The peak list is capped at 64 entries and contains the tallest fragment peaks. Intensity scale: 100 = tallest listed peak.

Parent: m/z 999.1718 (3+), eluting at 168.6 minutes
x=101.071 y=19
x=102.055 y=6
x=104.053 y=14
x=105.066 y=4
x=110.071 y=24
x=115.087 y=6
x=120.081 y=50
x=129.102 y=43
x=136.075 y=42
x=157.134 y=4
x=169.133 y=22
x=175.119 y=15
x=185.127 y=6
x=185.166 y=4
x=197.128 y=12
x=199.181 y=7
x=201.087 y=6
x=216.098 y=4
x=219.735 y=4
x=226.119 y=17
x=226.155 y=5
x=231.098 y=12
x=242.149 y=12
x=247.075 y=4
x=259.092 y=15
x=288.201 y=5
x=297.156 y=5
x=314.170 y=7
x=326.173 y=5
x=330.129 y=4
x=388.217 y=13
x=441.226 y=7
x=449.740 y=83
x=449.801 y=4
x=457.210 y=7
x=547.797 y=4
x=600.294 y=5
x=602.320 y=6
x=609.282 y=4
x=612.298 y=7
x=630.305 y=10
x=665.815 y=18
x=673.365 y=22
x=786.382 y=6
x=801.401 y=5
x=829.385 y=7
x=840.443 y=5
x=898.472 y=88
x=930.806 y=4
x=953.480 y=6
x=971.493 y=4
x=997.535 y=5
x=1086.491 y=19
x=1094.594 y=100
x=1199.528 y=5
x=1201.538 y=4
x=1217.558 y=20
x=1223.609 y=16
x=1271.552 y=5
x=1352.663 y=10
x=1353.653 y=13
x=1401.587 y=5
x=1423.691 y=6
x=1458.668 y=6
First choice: LLGSDGSPLMDMLQLAEEPVPQAGQELR isolated at M+1, high
Calculated mass: 2993.4838 Da
Share of listed intensity explained: 65%
Bond coverage: 14 of 27
Taxon: Homo sapiens
Measured neutral mass: 2994.494 Da (M+1 peak)
Stretches of unproven order: L1-S7, P8-L9, D11-M12, L13-Q14, P21-Q22, G24-E26
Peak labels:
ion	m/z
y_1	175.12
y_2	288.20
y_5	602.32
y_6	673.37
y_8	898.47
y_8++	449.74
y_9	997.54
y_10	1094.59
y_10++	547.80
y_12	1352.66
y_13	1423.69
b_7	630.31
b_9	840.44
b_10	971.49
b_12	1217.56
b_14	1458.67
y_8-NH3++	441.23
b_7-H2O	612.30
b_10-H2O	953.48
b_12-H2O	1199.53
a_2	199.18
internal LA-CO	157.13
internal PV-CO	169.13
internal LA	185.13
internal PV	197.13
internal AE	201.09
internal PQ	226.12
internal EE-CO	231.10
internal LQ	242.15
internal MD	247.08
internal EE	259.09
internal PQA	297.16
internal LAE	314.17
internal AEE	330.13
internal PLMD	457.21
Q immonium	101.07
E immonium	102.06
M immonium	104.05

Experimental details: The specimen is from Homo sapiens. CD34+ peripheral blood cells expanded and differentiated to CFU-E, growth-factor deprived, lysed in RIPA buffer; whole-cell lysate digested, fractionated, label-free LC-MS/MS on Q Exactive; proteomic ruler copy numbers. The sample: strain: primary erythroid progenitor (CFU-E) cells; material: whole cell lysate; clinical group: healthy donor; treatment: unstimulated, growth factor deprived; method: label-free LC-MS/MS, Q Exactive. The protease here was trypsin. Fragmentation: HCD.